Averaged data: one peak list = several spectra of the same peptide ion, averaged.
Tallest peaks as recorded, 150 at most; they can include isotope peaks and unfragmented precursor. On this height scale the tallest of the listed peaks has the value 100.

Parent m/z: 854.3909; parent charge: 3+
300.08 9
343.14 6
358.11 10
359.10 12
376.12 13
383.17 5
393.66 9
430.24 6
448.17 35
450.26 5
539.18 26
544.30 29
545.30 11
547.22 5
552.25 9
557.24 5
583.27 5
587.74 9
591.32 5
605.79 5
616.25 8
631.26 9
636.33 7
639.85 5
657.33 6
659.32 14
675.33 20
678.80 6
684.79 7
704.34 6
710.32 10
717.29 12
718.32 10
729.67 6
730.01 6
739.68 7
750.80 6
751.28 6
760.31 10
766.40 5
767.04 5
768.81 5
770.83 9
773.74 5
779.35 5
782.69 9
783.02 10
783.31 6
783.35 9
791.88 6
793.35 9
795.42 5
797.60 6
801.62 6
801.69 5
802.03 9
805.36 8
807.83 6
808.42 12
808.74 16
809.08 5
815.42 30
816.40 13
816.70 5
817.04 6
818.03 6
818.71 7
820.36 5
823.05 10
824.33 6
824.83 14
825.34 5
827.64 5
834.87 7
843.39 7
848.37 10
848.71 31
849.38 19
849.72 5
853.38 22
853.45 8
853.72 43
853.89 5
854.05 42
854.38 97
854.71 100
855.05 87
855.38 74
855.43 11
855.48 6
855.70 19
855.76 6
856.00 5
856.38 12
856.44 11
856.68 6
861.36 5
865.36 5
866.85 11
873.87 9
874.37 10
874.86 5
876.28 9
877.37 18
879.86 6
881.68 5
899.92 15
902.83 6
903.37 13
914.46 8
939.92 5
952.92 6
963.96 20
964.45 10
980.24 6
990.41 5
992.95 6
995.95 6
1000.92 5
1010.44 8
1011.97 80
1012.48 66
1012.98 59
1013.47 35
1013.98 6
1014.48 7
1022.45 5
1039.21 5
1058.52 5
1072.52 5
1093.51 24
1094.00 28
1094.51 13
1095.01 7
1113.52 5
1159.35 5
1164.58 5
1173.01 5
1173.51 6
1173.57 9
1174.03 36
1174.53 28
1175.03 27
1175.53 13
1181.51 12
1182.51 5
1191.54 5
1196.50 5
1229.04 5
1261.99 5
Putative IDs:
- NTC[Carbamidomethyl]YPQLQDHMMQVGVDPSVNK (probable, 90%)
Explained intensity: 50%
Explained peaks:
- 358.11: b3-H2O
- 359.10: b3-NH3
- 376.12: b3
- 430.24: y4-NH3
- 539.18: b4
- 544.30: y5
- 545.30: y5 isotope
- 659.32: y6
- 751.28: b12-H2O^2+
- 760.31: b12^2+
- 782.69: y20^3+
- 783.02: y20^3+ isotope
- 783.35: y20^3+ 2nd isotope
- 815.42: y8
- 824.33: b13^2+
- 848.37: p-H2O^3+
- 848.71: p-NH3^3+
- 849.38: a7
- 854.38: p^3+
- 854.71: p^3+ isotope
- 855.05: p^3+ 2nd isotope
- 855.38: p^3+ 3rd isotope
- 865.36: b14-NH3^2+
- 873.87: b14^2+
- 874.37: b14^2+ isotope
- 877.37: b7
- 914.46: y9
- 1000.92: b17-NH3^2+
- 1011.97: y18^2+
- 1012.48: y18^2+ isotope
- 1012.98: y18^2+ 2nd isotope
- 1013.47: y18^2+ 3rd isotope
- 1093.51: y19^2+
- 1094.00: y19^2+ isotope
- 1094.51: y19^2+ 2nd isotope
- 1095.01: y19^2+ 3rd isotope
- 1173.57: y11

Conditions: Sampled organism(s): Zea mays. Fragmentation method: CID.